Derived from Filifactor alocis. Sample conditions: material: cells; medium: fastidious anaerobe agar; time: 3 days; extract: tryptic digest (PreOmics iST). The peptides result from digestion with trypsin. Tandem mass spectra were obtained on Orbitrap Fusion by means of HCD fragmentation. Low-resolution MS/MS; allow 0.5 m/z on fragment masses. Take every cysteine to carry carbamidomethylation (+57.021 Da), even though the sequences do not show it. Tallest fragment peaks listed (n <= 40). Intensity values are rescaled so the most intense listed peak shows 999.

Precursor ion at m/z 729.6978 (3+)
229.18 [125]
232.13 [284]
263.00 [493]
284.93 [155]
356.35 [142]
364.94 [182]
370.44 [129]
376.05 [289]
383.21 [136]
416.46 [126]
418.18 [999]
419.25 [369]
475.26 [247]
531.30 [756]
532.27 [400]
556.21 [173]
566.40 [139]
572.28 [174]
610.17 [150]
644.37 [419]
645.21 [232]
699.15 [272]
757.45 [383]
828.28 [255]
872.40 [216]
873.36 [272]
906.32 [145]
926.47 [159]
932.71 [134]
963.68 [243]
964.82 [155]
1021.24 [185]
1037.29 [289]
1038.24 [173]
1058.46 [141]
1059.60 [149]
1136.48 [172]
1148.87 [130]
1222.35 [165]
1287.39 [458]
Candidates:
#1 DFIVEAGPAGGDWDLLIGEGR - near certain
Mods: none
Calculated mass: 2186.0644 Da
Precursor error: +3.3 ppm
Explained intensity: 50%
Cleavages seen: 9 of 20
Taxon: Filifactor alocis
Explained peaks: [(418.18, "y4"), (531.30, "y5"), (263.00, "b2"), (644.37, "y6"), (757.45, "y7"), (419.25, "y4 isotope"), (376.05, "b3"), (232.13, "y2"), (475.26, "b4"), (645.21, "y6 isotope"), (872.40, "y8 or a9"), (556.21, "b12-H2O++"), (906.32, "y18++"), (1058.46, "y9")]